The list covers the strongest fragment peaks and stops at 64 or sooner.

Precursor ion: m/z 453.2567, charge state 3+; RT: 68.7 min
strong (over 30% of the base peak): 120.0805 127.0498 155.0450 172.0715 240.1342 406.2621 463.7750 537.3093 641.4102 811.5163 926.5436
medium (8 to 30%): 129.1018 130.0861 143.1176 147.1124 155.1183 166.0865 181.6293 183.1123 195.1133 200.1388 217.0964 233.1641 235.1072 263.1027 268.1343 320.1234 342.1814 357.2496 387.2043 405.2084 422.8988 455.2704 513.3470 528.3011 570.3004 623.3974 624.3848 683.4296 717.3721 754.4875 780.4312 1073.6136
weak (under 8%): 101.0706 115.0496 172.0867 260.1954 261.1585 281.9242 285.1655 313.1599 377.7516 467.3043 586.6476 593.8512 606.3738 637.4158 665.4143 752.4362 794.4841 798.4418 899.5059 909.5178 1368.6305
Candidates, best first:
1) GNIFDGIQRPLK [99%]
PTMs: none | Precursor error: -2.3 ppm | Share of listed intensity explained: 67% | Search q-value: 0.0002 | From protein: V-type proton ATPase catalytic subunit A (VHA-A, O23654) | Position in protein: 99-110 | Neutral mass: 1356.748 Da | Peptide ends: one end was not made by the enzyme | Residues the ladder does not order: G1-N2
Assigned peaks: 101.0706 Imm-Q, 120.0805 Imm-F, 129.1018 y1-H2O, 130.0861 y1-NH3, 147.1124 y1, 155.0450 b2-NH3, 172.0715 b2, 233.1641 int(IF-CO), 235.1072 int(FD-CO), 260.1954 y2, 261.1585 int(IF), 263.1027 int(FD), 285.1655 int(QR), 320.1234 int(FDG), 357.2496 y3, 377.7516 y6++, 406.2621 y7++, 455.2704 int(GIQR), 463.7750 y8++, 513.3470 y4, 528.3011 y9-H2O++, 537.3093 y9++, 593.8512 y10++, 624.3848 y5-NH3, 641.4102 y5, 754.4875 y6, 794.4841 y7-NH3, 811.5163 y7, 909.5178 y8-NH3, 926.5436 y8, 1073.6136 y9

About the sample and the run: The sample originates from Arabidopsis thaliana. Protease for the digest: trypsin. Note that the data were acquired on Orbitrap Fusion with HCD fragmentation.